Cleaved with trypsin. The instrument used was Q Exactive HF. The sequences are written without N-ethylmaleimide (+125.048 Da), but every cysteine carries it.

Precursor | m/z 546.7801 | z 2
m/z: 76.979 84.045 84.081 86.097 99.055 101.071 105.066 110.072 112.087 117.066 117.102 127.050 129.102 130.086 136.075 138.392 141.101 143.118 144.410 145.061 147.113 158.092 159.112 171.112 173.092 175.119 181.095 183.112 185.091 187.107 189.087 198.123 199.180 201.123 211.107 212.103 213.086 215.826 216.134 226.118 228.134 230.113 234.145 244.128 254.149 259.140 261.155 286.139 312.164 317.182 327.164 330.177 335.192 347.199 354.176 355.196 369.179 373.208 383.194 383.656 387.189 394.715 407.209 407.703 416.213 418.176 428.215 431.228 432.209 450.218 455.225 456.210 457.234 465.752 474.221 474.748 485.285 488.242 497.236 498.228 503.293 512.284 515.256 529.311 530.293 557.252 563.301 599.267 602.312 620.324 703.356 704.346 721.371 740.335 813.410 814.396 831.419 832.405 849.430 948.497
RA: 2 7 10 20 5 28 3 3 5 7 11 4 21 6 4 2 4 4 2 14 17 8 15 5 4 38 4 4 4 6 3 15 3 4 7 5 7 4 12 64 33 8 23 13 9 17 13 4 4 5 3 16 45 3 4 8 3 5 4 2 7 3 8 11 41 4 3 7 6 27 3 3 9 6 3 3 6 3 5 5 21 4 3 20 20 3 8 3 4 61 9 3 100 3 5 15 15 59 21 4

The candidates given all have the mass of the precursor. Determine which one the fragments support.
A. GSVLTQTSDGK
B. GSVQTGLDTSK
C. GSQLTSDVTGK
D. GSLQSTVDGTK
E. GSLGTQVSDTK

Candidate B: GSVQTGLDTSK.

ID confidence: 99%
Identified fragments:
- 84.045: Q-NH3 immonium
- 84.081: K-NH3 immonium
- 86.097: L/I immonium
- 101.071: Q immonium
- 117.066: a2
- 127.050: b2-H2O
- 129.102: y1-H2O
- 130.086: y1-NH3
- 143.118: GL-CO internal
- 145.061: b2
- 147.113: y1
- 159.112: SV-CO internal
- 171.112: GL internal
- 187.107: SV internal
- 189.087: TS internal
- 212.103: QT-H2O internal
- 216.134: a3
- 226.118: b3-H2O
- 228.134: VQ internal
- 230.113: QT internal
- 234.145: y2
- 244.128: b3
- 286.139: GLD internal
- 317.182: y3-H2O
- 335.192: y3
- 354.176: b4-H2O
- 387.189: TGLD internal
- 416.213: y8-H2O(2+)
- 432.209: y4-H2O
- 450.218: y4
- 455.225: b5-H2O
- 456.210: b5-NH3
- 465.752: y9-H2O(2+)
- 474.748: y9(2+)
- 563.301: y5
- 602.312: y6-H2O
- 620.324: y6
- 703.356: y7-H2O
- 704.346: y7-NH3
- 721.371: y7
- 831.419: y8-H2O
- 832.405: y8-NH3
- 849.430: y8
- 948.497: y9